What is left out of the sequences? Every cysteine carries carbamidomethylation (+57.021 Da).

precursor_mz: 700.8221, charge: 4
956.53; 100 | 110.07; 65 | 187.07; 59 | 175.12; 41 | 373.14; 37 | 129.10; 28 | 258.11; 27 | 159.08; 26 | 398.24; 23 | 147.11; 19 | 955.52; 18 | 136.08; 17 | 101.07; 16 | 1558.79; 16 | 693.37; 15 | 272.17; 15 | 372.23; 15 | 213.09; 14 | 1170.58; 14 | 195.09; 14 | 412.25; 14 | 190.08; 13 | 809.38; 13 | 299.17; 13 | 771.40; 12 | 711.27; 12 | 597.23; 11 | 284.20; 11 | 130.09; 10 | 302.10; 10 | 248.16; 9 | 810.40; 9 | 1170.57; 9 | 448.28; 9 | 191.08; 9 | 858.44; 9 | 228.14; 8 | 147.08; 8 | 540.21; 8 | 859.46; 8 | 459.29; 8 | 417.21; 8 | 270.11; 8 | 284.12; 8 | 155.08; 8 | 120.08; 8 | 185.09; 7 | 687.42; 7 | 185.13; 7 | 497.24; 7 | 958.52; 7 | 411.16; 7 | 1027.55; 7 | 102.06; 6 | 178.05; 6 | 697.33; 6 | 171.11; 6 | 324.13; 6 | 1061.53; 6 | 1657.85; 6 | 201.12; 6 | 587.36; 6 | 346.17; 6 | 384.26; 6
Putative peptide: HGESEGNTDDTVYEREPDHALSLTK
Chance of being right: 90%
Formula: C116H178N34O47
Precursor error: +0.3 ppm
Share of listed intensity explained: 26%
Source protein: Phosphoserine phosphatase 1 (pspA2, A0ABY3YWS5)
Organism: Streptomyces rimosus
Measured neutral mass: 2799.259 Da
Order not shown by the fragments: H1-G2, T8-T11, Y13-L21, S22-L23
Ions assigned: 102.06: imm. E; 110.07: imm. H; 129.10: y(1)-H2O; 130.09: y(1)-NH3; 136.08: imm. Y; 147.11: y(1); 195.09: b(2); 248.16: y(2); 324.13: b(3); 411.16: b(4); 448.28: y(4); 540.21: b(5); 597.23: b(6); 697.33: y(18)(3+); 711.27: b(7); 1558.79: y(13); 1657.85: y(14)

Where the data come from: Species: Streptomyces rimosus subsp. rimosus. Conditions of this sample: material: cells. Enzyme: trypsin. Measurements were performed with Q Exactive HF as the instrument. These are deconvoluted peaks, so an ion of higher charge, the precursor included, can appear at its 1+ m/z.